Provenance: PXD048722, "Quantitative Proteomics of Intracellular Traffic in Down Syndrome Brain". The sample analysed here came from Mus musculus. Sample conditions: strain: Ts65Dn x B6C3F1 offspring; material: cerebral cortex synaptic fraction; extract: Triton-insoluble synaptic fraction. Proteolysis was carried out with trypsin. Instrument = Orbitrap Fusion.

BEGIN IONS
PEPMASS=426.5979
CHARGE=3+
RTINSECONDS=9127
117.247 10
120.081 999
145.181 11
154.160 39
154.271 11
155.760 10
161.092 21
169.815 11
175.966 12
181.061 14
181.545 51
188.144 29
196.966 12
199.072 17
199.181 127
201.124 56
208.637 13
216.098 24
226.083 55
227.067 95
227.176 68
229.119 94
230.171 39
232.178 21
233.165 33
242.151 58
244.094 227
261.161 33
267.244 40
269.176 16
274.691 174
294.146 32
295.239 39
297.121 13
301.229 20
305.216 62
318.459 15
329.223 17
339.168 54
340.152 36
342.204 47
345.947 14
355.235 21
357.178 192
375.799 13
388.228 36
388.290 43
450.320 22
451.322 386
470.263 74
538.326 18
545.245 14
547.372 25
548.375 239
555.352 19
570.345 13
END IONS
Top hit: LLQDLFPK[TMTpro]
Probability correct: 0.95
Runners-up: n/a
PTMs: a TMTpro tag on K8 | Elemental formula: C55[13C]7H101N11[15N]2O15 | Cleavages seen: 5 of 7 | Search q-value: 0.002 | Measured neutral mass: 1276.772 Da | Order not fixed by the main ion series: L5-F6
Peaks accounted for: y1+ 451.32 | y2+ 548.38 | y2++ 274.69 | b2+ 227.18 | b3+ 355.24 | b4+ 470.26 | a2+ 199.18 | int(DL-CO) 201.12 | int(QD-CO) 216.10 | int(DL) 229.12 | int(LF-CO) 233.17 | int(LQ) 242.15 | int(QD) 244.09 | int(LF) 261.16 | int(LQD) 357.18 | imm F 120.08 | tag ion 305.22